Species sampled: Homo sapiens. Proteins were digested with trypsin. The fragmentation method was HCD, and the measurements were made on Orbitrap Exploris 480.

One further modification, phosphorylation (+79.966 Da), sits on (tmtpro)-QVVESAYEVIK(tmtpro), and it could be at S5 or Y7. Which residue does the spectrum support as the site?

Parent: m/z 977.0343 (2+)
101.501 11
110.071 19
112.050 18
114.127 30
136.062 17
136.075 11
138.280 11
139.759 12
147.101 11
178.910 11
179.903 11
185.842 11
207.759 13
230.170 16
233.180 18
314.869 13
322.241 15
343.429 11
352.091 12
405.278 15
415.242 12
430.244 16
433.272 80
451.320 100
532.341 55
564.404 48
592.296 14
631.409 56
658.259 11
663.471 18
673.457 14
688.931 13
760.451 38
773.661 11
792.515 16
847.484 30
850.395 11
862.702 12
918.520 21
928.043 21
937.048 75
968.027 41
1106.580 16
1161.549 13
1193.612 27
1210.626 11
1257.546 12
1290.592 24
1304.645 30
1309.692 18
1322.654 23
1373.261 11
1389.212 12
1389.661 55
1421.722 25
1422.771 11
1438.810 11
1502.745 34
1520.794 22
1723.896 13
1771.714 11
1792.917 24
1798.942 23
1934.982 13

Y7 is the site: (tmtpro)-QVVESAY(ph)EVIK(tmtpro). The observation of b5 at 847.484, b6 at 918.520 and y6 at 1106.580 is consistent with Y7 and inconsistent with S5.

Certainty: 99%
Interpreted peaks:
136.075,immonium Y
405.278,a1
433.272,b1
451.320,y1
532.341,b2
564.404,y2
631.409,b3
663.471,y3
760.451,b4
792.515,y4
847.484,b5
918.520,b6
928.043,parent-H3PO4^2
968.027,parent-H2O^2
1106.580,y6
1161.549,b7
1193.612,y7
1290.592,b8
1304.645,y8-H2O
1322.654,y8
1389.661,b9
1421.722,y9
1502.745,b10
1520.794,y10